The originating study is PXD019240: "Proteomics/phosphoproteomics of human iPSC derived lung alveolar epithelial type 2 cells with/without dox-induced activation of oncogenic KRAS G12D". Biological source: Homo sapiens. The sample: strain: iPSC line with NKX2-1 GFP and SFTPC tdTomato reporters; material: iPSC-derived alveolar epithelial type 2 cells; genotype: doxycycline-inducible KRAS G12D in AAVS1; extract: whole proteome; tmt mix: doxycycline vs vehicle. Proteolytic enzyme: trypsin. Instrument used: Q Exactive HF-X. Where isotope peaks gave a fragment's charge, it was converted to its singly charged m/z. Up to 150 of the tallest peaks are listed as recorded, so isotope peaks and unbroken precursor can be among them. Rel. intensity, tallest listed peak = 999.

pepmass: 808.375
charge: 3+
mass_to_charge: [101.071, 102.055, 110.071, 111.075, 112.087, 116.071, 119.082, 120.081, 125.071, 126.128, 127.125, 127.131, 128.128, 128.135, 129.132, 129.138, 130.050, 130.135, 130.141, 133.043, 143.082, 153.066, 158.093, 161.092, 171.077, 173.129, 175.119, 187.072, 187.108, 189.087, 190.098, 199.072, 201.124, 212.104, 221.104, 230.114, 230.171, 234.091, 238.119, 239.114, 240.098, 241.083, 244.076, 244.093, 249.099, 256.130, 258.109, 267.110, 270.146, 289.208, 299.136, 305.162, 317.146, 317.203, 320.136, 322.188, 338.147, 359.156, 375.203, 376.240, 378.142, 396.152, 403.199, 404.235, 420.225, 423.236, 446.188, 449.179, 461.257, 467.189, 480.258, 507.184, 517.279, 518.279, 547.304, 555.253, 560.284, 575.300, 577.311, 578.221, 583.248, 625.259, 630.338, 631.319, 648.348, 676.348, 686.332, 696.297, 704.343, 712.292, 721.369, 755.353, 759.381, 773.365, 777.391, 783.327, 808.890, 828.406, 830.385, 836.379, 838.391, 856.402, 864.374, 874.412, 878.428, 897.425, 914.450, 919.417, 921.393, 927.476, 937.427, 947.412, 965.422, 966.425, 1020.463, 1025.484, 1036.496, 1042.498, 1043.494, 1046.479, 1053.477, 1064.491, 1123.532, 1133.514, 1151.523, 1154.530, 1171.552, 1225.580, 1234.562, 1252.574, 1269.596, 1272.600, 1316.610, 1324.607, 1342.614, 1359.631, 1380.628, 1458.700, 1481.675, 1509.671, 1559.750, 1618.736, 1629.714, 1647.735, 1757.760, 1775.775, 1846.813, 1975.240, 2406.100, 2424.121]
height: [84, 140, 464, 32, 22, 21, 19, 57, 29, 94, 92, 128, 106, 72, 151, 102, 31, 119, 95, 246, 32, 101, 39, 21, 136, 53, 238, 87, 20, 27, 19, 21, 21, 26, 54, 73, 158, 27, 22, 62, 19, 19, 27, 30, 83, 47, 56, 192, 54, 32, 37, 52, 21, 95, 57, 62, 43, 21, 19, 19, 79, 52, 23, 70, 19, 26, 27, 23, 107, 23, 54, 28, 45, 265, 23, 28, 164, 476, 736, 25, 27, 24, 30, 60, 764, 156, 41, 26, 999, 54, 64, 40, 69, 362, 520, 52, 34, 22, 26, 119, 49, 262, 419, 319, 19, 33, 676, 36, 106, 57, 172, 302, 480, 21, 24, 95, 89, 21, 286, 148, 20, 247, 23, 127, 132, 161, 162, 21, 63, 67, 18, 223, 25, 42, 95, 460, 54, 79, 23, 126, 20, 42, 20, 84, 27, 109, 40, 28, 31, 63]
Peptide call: (+229.16)-SSGGGEC(+57.02)TVSTQEHEAPGTFR 99%
Mods: a TMT 6/10/11-plex tag on the N-terminus and carbamidomethylation on C7; Molecular formula: C96[13C]4H156N29[15N]O38S; Calculated mass: 2422.1022 Da; Explained intensity: 84%; Protein match: E3 ubiquitin-protein ligase DTX3L (DTX3L, Q8TDB6); Residues whose order the peaks leave open: none
Annotation:
mz,ion
175.119,y1
322.188,y2
423.236,y3
480.258,y4
577.311,y5
648.348,y6
777.391,y7
914.450,y8
1043.494,y9
1171.552,y10
1272.600,y11
1359.631,y12
1458.700,y13
1559.750,y14
317.203,b1
404.235,b2
461.257,b3
518.279,b4
575.300,b5
704.343,b6
864.374,b7
965.422,b8
1064.491,b9
1151.523,b10
1252.574,b11
1380.628,b12
1509.671,b13
1775.775,b15
1846.813,b16
158.093,y1-NH3
305.162,y2-NH3
560.284,y5-NH3
630.338,y6-H2O
631.319,y6-NH3
759.381,y7-H2O
897.425,y8-NH3
1025.484,y9-H2O
1154.530,y10-NH3
1342.614,y12-NH3
686.332,b6-H2O
947.412,b8-H2O
1046.479,b9-H2O
1133.514,b10-H2O
1234.562,b11-H2O
1629.714,b14-NH3
1757.760,b15-H2O
289.208,a1
376.240,a2
547.304,a5
676.348,a6
836.379,a7
937.427,a8
1036.496,a9
1123.532,a10
1481.675,a13
161.092,int ST-CO
171.077,int ST-H2O
173.129,int TV-CO
187.072,int GE
187.108,int VS
189.087,int ST
201.124,int TV
212.104,int TQ-H2O
230.114,int TQ
238.119,int PGT-H2O
239.114,int EH-CO
240.098,int QE-H2O
244.093,int GGE
249.099,int EH-H2O
256.130,int PGT
258.109,int QE
267.110,int EH
299.136,int STQ-H2O
317.146,int STQ
320.136,int HEA-H2O
338.147,int HEA
359.156,int TQE
378.142,int EHE-H2O
396.152,int EHE
403.199,int PGTF
446.188,int STQE
467.189,int EHEA
101.071,immonium Q
102.055,immonium E
110.071,immonium H
112.087,immonium R-NH3
120.081,immonium F
133.043,immonium C(cam)
230.171,whole tag
126.128,tag reporter
127.125,tag reporter
127.131,tag reporter
128.128,tag reporter
128.135,tag reporter
129.132,tag reporter
129.138,tag reporter
130.135,tag reporter
130.141,tag reporter
111.075,immonium H isotope
966.425,b8 isotope